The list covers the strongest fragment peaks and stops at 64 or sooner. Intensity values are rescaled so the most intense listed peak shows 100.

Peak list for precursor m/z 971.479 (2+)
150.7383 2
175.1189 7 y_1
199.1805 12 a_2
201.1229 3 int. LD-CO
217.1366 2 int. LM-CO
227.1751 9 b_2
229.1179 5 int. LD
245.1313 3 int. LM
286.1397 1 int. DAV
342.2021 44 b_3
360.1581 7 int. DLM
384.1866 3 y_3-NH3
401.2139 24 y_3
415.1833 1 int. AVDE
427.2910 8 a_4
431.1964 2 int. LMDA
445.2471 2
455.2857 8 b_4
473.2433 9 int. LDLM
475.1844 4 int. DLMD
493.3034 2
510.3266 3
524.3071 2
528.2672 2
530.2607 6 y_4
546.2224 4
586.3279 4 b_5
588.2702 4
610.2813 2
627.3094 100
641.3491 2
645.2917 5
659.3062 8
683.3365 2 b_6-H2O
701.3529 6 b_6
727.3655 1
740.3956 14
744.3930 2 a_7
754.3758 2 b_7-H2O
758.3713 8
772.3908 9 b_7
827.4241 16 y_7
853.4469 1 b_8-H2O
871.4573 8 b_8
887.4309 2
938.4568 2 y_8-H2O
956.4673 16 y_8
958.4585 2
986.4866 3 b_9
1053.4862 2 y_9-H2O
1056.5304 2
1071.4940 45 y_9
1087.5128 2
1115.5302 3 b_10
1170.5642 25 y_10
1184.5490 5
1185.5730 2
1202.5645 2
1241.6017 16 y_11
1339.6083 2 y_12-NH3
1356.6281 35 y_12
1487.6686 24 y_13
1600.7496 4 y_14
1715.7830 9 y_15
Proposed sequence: ILDLMDAVDEAIP[Oxidation]EPER
Posterior probability: 99%
PTMs: oxidation on P13; Formula: C83H136N20O31S; Calculated monoisotopic mass: 1940.9401 Da; Measured neutral mass: 1940.943 Da; Order not shown by the fragments: A11-P13, P15-E16

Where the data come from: Enzyme: trypsin. Acquired on Q Exactive with HCD.